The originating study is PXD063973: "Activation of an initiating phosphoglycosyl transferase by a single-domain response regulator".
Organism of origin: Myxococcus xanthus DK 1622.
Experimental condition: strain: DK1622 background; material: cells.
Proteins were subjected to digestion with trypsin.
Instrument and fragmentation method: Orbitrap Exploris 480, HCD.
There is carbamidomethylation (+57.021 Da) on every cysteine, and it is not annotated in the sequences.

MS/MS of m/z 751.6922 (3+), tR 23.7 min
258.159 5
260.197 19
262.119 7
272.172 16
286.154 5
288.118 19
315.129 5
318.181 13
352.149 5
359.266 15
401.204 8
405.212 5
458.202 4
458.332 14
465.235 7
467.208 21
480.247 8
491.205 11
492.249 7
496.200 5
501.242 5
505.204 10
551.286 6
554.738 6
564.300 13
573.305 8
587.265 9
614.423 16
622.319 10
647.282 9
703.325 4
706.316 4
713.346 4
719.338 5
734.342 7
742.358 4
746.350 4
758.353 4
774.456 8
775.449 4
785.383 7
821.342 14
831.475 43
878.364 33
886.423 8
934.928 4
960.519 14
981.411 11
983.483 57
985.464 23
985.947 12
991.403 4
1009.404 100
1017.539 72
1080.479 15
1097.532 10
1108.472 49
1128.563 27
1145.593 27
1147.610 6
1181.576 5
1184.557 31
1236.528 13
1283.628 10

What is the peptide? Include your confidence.
TFDRDADGMVQGEGCGVVVLK
ID confidence: 0.99
Alternative assignments: n/a

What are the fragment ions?
y2+ at 260.20, int. QGE at 315.13, y3+ at 359.27, int. DRDA at 458.20, y4+ at 458.33, b9-H2O++ at 496.20, b9++ at 505.20, b10++ at 554.74, y11-H2O++ at 564.30, y11++ at 573.31, y6+ at 614.42, b12++ at 647.28, b6+ at 706.32, y7+ at 774.46, b7+ at 821.34, y8+ at 831.48, b8+ at 878.36, y9+ at 960.52, a9+ at 981.41, b9-H2O+ at 991.40, b9+ at 1009.40, y10+ at 1017.54, a10+ at 1080.48, b10+ at 1108.47, y11-NH3+ at 1128.56, y11+ at 1145.59, b11+ at 1236.53
Probably co-isolated: AFVSNPTYAAGEFK, charge 2, m/z 751.37; its peaks: b3+ at 318.18, b4+ at 405.21, y4+ at 480.25, y5+ at 551.29, y6+ at 622.32, y7+ at 785.38, y9+ at 983.48, y10+ at 1097.53, y11+ at 1184.56, y12+ at 1283.63